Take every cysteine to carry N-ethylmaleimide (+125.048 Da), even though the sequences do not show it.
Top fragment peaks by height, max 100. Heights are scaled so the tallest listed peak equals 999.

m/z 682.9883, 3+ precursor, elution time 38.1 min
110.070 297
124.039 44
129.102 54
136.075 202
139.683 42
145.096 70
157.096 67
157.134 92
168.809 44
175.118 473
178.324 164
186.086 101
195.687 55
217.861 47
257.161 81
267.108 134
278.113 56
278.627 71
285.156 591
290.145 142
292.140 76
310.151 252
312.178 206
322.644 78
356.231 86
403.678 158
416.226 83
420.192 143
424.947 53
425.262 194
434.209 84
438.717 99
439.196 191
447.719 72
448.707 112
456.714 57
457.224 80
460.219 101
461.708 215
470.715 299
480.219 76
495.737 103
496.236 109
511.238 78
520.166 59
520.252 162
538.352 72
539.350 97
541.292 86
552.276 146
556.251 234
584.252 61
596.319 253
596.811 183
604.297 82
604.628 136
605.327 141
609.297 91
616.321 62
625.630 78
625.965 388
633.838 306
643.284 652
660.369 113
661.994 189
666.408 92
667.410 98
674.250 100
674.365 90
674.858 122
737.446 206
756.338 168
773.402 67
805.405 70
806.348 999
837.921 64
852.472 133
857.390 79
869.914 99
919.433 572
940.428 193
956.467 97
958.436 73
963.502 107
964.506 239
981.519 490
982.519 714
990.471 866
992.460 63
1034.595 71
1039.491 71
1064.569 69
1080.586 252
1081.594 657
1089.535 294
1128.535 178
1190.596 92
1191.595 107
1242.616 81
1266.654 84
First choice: TAHELGM[Oxidation]TTVAIYSHEDR, probability 99%
Modified residues: oxidation on M7 | Calculated mass: 2045.9477 Da | Backbone bonds with an ion: 15 of 17 | Neutral mass: 2045.943 Da | Order not fixed by the main ion series: T1-A2, H15-E16
Ion assignments:
| m/z | ion |
|---|---|
| 175.12 | y1 |
| 290.15 | y2 |
| 556.25 | y4 |
| 278.63 | y4^2+ |
| 643.28 | y5 |
| 806.35 | y6 |
| 403.68 | y6^2+ |
| 919.43 | y7 |
| 460.22 | y7^2+ |
| 990.47 | y8 |
| 495.74 | y8^2+ |
| 1089.54 | y9 |
| 1190.60 | y10 |
| 625.63 | y16^3+ |
| 310.15 | b3 |
| 439.20 | b4 |
| 552.28 | b5 |
| 609.30 | b6 |
| 756.34 | b7 |
| 857.39 | b8 |
| 958.44 | b9 |
| 1128.54 | b11 |
| 292.14 | b3-H2O |
| 420.19 | b8-H2O^2+ |
| 940.43 | b9-H2O |
| 470.72 | b9-H2O^2+ |
| 1039.49 | b10-H2O |
| 520.25 | b10-H2O^2+ |
| 145.10 | a2 |
| 267.11 | int HE |
| 110.07 | H immonium |
| 136.08 | Y immonium |
| 496.24 | y8^2+ M+1 |
| 1191.60 | y10 M+1 |

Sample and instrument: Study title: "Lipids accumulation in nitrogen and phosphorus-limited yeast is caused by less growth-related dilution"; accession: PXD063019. The study's record names Yarrowia lipolytica and Rhodotorula toruloides. Digestion was done with trypsin. These are HCD spectra.